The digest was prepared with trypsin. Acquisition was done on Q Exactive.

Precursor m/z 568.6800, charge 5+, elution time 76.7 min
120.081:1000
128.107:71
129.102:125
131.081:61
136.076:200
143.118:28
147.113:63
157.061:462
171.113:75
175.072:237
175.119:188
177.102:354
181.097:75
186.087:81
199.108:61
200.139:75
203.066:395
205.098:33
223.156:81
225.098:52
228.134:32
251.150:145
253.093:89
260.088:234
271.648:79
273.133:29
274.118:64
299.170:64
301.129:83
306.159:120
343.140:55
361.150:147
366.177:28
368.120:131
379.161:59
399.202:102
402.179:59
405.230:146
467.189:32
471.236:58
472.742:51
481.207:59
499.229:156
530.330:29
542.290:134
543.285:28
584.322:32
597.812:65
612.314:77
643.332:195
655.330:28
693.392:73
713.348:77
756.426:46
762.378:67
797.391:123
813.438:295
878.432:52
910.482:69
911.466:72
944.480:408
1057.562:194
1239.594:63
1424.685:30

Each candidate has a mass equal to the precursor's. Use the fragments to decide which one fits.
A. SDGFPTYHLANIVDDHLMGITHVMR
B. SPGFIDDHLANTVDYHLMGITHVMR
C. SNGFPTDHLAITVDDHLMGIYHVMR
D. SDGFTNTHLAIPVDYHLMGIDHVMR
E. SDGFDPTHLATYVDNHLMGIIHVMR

A, which is SDGFPTYHLANIVDDHLMGITHVMR. Matching b and y ions: 18 for A, 12 for B, 5 for C, 7 for D and 7 for E.

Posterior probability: 99%
Fragment assignments:
175.119: y1
306.159: y2
405.230: y3
542.290: y4
271.648: y4^2+
643.332: y5
756.426: y6
813.438: y7
944.480: y8
472.742: y8^2+
1057.562: y9
597.812: y10^2+
655.330: y11^2+
1424.685: y12
762.378: y13^2+
911.466: y16^2+
203.066: b2
260.088: b3
175.072: a2
143.118: int(GI-CO)
171.113: int(GI)
177.102: int(GF-CO)
181.097: int(PT-H2O)
186.087: int(AN)
199.108: int(PT)
200.139: int(NI-CO)
205.098: int(GF)
223.156: int(HL-CO)
225.098: int(DH-CO)
228.134: int(NI)
251.150: int(HL)
253.093: int(DH)
273.133: int(YH-CO)
299.170: int(LAN)
301.129: int(YH)
366.177: int(DHL)
368.120: int(DDH)
402.179: int(TYH)
467.189: int(VDDH)
481.207: int(DDHL)
499.229: int(PTYH)
612.314: int(PTYHL)
120.081: imm(F)
136.076: imm(Y)